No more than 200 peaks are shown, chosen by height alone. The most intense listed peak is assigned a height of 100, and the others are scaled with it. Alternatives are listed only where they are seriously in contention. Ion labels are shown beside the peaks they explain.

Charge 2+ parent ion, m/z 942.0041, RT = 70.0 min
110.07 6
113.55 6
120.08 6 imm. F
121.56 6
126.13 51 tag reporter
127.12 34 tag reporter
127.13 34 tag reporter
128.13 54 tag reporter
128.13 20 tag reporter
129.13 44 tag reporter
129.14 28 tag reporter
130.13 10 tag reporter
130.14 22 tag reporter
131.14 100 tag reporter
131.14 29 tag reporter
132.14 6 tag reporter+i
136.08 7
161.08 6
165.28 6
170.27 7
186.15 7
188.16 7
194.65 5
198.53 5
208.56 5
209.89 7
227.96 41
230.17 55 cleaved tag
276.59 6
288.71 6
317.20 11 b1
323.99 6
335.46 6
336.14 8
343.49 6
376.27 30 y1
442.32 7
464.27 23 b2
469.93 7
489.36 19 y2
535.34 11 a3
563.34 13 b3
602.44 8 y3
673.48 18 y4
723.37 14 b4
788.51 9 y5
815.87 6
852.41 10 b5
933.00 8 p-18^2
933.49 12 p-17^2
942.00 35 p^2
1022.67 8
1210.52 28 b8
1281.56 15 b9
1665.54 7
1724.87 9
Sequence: [TMT6plex]-SFVC[Carbamidomethyl]EENDALLK[TMT6plex]
Confidence: very high, 99%
Formula: C77[13C]8H137N17[15N]2O26S
Theoretical neutral mass: 1881.9912 Da
Explained intensity: 79%
Bond coverage: 10 of 11
Protein match: LD12305p (Dmel\CG4115, Q9VGA3)
Residues: 198-209
Measured neutral mass: 1881.994 Da
Residues the ladder does not order: E6-N7

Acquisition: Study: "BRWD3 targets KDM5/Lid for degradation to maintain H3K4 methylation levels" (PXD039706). Sample: Drosophila melanogaster. Sample conditions: material: embryos; time: 18-24 h after egg laying; extract: anti-HA immunoprecipitation; mixed conditions: BRWD3-HA IP and Oregon-R control IP, 3 replicates each. For digestion, trypsin was used. Acquisition: HCD on Orbitrap Fusion.